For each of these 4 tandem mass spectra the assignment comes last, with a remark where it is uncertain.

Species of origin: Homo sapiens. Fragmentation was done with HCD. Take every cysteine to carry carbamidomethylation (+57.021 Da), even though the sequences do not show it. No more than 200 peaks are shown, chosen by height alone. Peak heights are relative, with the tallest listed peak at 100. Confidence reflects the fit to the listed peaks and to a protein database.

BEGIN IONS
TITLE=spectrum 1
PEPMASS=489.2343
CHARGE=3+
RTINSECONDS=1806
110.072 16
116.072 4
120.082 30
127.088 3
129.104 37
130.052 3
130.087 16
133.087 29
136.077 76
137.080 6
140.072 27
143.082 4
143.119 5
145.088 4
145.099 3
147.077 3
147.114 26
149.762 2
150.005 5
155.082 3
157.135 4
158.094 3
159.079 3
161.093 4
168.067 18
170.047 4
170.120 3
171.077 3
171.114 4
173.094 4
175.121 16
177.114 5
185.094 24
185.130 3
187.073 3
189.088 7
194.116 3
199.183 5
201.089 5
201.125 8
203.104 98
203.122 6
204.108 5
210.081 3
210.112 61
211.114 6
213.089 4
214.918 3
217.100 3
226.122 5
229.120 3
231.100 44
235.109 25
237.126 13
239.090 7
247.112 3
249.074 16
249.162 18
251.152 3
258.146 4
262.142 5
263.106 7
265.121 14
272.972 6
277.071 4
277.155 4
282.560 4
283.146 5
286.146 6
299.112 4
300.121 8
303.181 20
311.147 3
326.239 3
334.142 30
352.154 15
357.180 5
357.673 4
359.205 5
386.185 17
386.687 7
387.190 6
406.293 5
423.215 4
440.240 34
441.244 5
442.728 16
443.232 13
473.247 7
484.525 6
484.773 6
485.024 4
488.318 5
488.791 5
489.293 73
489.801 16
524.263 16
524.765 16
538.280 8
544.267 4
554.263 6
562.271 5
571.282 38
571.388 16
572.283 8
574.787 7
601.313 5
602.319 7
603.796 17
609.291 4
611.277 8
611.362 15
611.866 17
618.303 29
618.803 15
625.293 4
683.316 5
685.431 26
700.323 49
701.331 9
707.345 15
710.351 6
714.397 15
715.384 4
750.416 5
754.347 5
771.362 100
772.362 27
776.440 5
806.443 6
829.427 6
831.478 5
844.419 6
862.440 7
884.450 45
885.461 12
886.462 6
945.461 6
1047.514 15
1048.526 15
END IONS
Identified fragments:
110.072 imm H
130.052 y1-NH3
136.077 imm Y
137.080 imm Y iso1
147.077 y1
157.135 internal-LA-CO
161.093 internal-ST-CO
171.077 internal-ST-H2O
173.094 internal-AE-CO
185.130 internal-LA
189.088 internal-ST
201.089 internal-AE
203.104 a2
204.108 a2 iso1
213.089 b2-H2O
231.100 b2
237.126 internal-TY-CO
247.112 internal-TY-H2O
265.121 internal-TY
286.146 y4^2
300.121 b3-H2O
303.181 y2
334.142 internal-STY-H2O
352.154 internal-STY
386.185 y6^2
386.687 y6^2 iso1
387.190 y6^2 iso2
423.215 y3-NH3
440.240 y3
441.244 y3 iso1
442.728 y7^2
443.232 y7^2 iso1
524.263 y8^2
524.765 y8^2 iso1
554.263 y4-NH3
571.282 y4
572.283 y4 iso1
574.787 y9^2
609.291 y10-H2O^2
618.303 y10^2
618.803 y10^2 iso1
700.323 y5
701.331 y5 iso1
754.347 y6-NH3
771.362 y6
772.362 y6 iso1
884.450 y7
885.461 y7 iso1
886.462 y7 iso2
1047.514 y8
1048.526 y8 iso1
Best match: TESTYLAEMHRQ
Confidence: very strong, 99%
Species: Homo sapiens | Observed mass: 1464.681 Da

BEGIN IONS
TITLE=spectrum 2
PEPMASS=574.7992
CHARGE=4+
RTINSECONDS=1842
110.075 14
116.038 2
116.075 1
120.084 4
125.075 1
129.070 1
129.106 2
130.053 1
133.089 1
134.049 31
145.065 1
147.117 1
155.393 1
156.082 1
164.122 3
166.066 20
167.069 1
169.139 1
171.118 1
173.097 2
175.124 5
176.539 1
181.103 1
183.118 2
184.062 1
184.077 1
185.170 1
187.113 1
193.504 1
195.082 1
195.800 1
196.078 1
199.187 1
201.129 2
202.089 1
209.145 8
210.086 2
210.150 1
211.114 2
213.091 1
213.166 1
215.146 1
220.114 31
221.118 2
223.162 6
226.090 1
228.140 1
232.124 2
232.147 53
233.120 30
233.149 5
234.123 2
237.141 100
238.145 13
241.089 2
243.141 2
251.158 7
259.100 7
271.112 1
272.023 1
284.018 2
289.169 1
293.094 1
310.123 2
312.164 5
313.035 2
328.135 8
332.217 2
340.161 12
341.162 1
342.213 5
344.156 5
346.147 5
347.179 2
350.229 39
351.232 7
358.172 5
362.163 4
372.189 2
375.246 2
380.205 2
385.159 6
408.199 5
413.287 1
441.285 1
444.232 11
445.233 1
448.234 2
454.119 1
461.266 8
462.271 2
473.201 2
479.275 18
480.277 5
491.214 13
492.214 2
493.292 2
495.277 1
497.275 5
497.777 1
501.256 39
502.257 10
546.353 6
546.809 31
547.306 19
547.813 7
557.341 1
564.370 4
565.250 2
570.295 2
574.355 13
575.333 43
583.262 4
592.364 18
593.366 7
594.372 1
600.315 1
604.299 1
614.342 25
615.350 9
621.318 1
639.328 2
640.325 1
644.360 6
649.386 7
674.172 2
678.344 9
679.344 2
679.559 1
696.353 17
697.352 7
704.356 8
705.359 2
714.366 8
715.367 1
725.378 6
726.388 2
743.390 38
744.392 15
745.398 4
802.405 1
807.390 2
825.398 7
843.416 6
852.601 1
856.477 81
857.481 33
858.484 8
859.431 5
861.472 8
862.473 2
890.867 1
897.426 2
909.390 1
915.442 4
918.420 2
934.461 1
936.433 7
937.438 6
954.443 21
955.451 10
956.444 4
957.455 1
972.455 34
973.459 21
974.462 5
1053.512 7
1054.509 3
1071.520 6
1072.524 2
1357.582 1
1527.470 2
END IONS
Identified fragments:
372.189 y7^2
570.295 precursor-H2O^4
Best match: NFFSPLNPMRVHIEIGPDGR
Confidence: weak, 60%
Observed mass: 2295.168 Da

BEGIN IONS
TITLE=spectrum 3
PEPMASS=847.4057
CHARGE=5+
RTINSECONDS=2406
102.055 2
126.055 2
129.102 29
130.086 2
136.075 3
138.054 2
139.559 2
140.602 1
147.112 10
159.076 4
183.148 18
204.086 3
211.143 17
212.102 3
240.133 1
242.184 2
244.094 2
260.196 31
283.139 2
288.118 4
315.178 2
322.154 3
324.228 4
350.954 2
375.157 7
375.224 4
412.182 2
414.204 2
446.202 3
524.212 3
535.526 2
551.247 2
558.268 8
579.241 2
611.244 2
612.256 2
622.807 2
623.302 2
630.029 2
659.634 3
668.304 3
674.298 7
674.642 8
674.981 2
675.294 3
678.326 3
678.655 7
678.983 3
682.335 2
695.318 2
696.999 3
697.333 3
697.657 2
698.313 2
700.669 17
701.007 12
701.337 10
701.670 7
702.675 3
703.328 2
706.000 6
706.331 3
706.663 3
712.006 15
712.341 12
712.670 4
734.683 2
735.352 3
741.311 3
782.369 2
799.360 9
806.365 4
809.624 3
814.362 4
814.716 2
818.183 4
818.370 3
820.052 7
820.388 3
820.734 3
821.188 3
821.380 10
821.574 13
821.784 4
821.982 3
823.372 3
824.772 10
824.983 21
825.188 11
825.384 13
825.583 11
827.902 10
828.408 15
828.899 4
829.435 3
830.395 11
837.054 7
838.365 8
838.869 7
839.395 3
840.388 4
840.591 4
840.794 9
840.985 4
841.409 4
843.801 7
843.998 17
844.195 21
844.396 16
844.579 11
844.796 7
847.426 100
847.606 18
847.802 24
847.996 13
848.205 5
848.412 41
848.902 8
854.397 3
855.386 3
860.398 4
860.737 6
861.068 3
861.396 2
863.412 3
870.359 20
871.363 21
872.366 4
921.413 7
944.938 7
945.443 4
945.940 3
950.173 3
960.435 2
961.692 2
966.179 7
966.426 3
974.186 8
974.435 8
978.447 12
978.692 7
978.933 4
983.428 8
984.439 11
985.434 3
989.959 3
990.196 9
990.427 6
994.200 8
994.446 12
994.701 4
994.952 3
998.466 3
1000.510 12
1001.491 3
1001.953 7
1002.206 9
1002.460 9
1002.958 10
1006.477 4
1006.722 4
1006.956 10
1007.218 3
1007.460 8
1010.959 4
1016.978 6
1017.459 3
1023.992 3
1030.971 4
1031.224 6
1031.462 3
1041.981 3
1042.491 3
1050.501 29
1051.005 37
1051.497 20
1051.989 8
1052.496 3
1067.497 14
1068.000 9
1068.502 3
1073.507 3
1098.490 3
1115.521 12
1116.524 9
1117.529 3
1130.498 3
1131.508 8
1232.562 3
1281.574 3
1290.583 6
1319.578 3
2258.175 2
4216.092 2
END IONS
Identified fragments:
102.055 imm E
129.102 y1-H2O
130.086 y1-NH3
136.075 imm Y
147.112 y1
183.148 a2
211.143 b2
240.133 internal-APA
242.184 y2-H2O
260.196 y2
283.139 internal-PAN
324.228 b3
375.224 y3
412.182 internal-PANE
446.202 internal-PNYA
558.268 y9^2
678.326 b17^3
678.655 b17^3 iso1
678.983 b17^3 iso2
682.335 b6
700.669 y18^3
701.007 y18^3 iso1
701.337 y18^3 iso2
701.670 y18^3 iso3
712.006 b18^3
712.341 b18^3 iso1
712.670 b18^3 iso2
735.352 y12-NH3^2
782.369 b20^3
818.370 y21^3
827.902 y14^2
828.408 y14^2 iso1
829.435 y6
843.801 precursor-H2O^5
843.998 precursor-NH3^5
844.195 precursor-NH3^5 iso1
844.396 precursor-NH3^5 iso2
860.398 b22^3
860.737 b22^3 iso1
861.068 b22^3 iso2
861.396 b22^3 iso3
863.412 y15^2
944.938 y16^2
945.443 y16^2 iso1
945.940 y16^2 iso2
1000.510 y8
1016.978 b17^2
1041.981 y18-NH3^2
1042.491 y18-NH3^2 iso1
1050.501 y18^2
1051.005 y18^2 iso1
1051.497 y18^2 iso2
1067.497 b18^2
1068.000 b18^2 iso1
1068.502 b18^2 iso2
1098.490 y9-NH3
1115.521 y9
1116.524 y9 iso1
1117.529 y9 iso2
1281.574 b22-NH3^2
Best match: LPLNEDVNKQEEKNEDHTPNYAPANEKN[+0.9840]GNYYKDIK
Confidence: strong, 85%
Species: Homo sapiens | Observed mass: 4231.992 Da

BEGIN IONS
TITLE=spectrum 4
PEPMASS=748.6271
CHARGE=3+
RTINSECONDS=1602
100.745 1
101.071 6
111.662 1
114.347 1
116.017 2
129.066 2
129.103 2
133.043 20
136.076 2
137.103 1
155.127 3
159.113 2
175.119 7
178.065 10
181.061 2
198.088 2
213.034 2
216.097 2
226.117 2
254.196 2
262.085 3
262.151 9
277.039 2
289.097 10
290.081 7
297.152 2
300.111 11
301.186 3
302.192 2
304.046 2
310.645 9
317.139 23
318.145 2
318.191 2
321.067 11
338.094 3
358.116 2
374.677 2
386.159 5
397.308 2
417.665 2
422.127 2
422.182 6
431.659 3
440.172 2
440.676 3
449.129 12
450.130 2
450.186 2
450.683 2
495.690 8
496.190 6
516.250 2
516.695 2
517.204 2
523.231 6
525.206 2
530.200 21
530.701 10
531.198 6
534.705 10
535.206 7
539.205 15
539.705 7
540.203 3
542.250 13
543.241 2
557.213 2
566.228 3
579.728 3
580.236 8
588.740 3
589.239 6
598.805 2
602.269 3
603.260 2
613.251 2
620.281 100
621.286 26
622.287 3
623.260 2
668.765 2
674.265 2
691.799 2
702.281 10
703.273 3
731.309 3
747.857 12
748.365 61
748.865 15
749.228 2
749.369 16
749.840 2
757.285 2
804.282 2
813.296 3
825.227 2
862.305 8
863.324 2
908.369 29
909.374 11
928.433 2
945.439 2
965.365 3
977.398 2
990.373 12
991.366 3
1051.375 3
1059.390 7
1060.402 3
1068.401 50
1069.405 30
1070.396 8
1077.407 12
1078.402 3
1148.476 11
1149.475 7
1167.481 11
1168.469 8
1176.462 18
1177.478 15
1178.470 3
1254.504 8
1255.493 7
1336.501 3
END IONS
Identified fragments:
101.071 imm Q
133.043 a1
175.119 y1
198.088 internal-QS-H2O
216.097 internal-QS
226.117 internal-PQ
262.085 internal-TC
262.151 y2
289.097 internal-QC
300.111 b2-NH3
310.645 y5^2
317.139 b2
318.145 b2 iso1
321.067 internal-CC
374.677 y6^2
422.182 y3
431.659 b6^2
449.129 internal-QCC
450.130 internal-QCC iso1
495.690 b7^2
496.190 b7^2 iso1
523.231 y4
530.200 b8-H2O^2
530.701 b8-H2O^2 iso1
534.705 y8^2
535.206 y8^2 iso1
539.205 b8^2
539.705 b8^2 iso1
540.203 b8^2 iso2
542.250 b4
579.728 b9-H2O^2
588.740 b9^2
602.269 y5-H2O
603.260 y5-NH3
620.281 y5
621.286 y5 iso1
622.287 y5 iso2
702.281 b5
731.309 y6-NH3
804.282 b12-NH3^2
862.305 b6
908.369 y7
909.374 y7 iso1
990.373 b7
1051.375 y8-NH3
1059.390 b8-H2O
1060.402 b8-H2O iso1
1068.401 y8
1069.405 y8 iso1
1077.407 b8
1078.402 b8 iso1
1148.476 a9
1149.475 a9 iso1
1167.481 y9
1176.462 b9
1254.504 y10
1336.501 b10
Best match: CRPQCCQSVCCQPTCSR
Confidence: very strong, 99%
Species: Homo sapiens | Observed mass: 2242.859 Da